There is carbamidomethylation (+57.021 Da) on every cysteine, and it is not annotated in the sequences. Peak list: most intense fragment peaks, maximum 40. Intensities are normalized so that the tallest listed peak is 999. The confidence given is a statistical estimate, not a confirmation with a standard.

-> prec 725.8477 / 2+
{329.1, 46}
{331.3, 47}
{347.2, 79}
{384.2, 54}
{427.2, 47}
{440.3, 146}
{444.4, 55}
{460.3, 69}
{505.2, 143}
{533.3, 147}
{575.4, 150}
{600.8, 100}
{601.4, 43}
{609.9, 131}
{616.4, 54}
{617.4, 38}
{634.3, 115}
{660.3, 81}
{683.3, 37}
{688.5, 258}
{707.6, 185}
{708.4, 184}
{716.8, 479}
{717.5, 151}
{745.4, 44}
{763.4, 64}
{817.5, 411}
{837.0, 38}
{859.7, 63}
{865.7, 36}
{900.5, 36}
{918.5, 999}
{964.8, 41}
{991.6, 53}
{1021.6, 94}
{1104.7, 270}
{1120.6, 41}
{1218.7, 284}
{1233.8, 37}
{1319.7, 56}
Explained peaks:
331.3,y3 +IAK
460.3,y4 +E
575.4,y5 +D
688.5,y6 +I
817.5,y7 +E
918.5,y8 +T
1104.7,y9 +W
1218.7,y10 +N
609.9,y10++
1319.7,y11 +T
660.3,y11++
347.2,b3 +MTN
533.3,b4 +W
634.3,b5 +T
763.4,b6 +E
991.6,b8 +ID
1120.6,b9 +E
900.5,y8-H2O
600.8,y10-H2O++
329.1,b3-H2O
616.4,b5-H2O
745.4,b6-H2O
505.2,a4
716.8,p-H2O++
Suggested sequence: MTNWTEIDEIAK
Assignment confidence: near certain
Modifications: none; Intensity explained: 77%; Backbone bonds with an ion: 9 of 11; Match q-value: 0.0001; Source protein: Inositol-1-monophosphatase (suhB, Q45499); Organism: Bacillus subtilis; Order taken from the database: I10-K12

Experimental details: The sample comes from Bacillus subtilis subsp. subtilis str. 168. Sample details: strain: 168 trp+; material: cells; extract: trypsin digest; method: LTQ Orbitrap Elite, CID. Protein cleavage by trypsin. MS2 fragmentation method: CID. Fragment m/z values are accurate only to about 0.5.